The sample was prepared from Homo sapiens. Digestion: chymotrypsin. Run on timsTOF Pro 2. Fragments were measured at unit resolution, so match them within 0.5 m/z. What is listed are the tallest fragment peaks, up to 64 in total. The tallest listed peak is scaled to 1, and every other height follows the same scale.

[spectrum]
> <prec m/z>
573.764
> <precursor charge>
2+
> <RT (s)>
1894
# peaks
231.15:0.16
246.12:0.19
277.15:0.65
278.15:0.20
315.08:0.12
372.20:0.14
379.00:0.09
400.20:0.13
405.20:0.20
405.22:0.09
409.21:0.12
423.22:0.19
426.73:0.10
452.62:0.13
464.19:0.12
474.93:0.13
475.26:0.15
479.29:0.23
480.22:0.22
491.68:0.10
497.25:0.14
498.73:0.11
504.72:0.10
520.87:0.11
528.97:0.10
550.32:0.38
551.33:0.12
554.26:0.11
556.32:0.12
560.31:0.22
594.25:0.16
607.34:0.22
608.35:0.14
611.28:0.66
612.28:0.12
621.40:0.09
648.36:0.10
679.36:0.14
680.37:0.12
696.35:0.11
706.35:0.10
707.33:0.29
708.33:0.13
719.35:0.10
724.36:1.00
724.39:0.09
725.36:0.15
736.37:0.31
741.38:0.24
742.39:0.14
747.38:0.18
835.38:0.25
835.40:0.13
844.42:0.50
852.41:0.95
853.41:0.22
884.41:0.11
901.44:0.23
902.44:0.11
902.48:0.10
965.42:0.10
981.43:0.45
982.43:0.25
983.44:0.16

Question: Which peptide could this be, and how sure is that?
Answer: NMGPPGGLQEF (confidence 0.99)

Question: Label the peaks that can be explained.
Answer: b2+ (246.12); y2-H2O+ (277.15); a4+ (372.20); b4+ (400.20); y3-H2O+ (405.20); y3+ (423.22); b5-H2O+ (479.29); b5+ (497.25); b6+ (554.26); b7-NH3+ (594.25); b7+ (611.28); b7+ M+1 (612.28); b8-H2O+ (706.35); b8-NH3+ (707.33); b8-NH3+ M+1 (708.33); b8+ (724.36); y7+ (747.38); b9-NH3+ (835.38); y8+ (844.42); b9+ (852.41); b9+ M+1 (853.41); y9-NH3+ (884.41); y9+ (901.44); y9+ M+1 (902.44); b10+ (981.43); b10+ M+1 (982.43)

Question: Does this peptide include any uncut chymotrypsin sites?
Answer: 1 altogether: after L8.

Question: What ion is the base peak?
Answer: For m/z 724.36, the assignment is b8+: the first 8 residues (NMGPPGGL), charge 1+.

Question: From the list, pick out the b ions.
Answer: b2, b4, b5, b6, b7, b8, b9 and b10.

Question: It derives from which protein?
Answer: Far upstream element-binding protein 1 (FUBP1, Q96AE4), residues 369 to 379.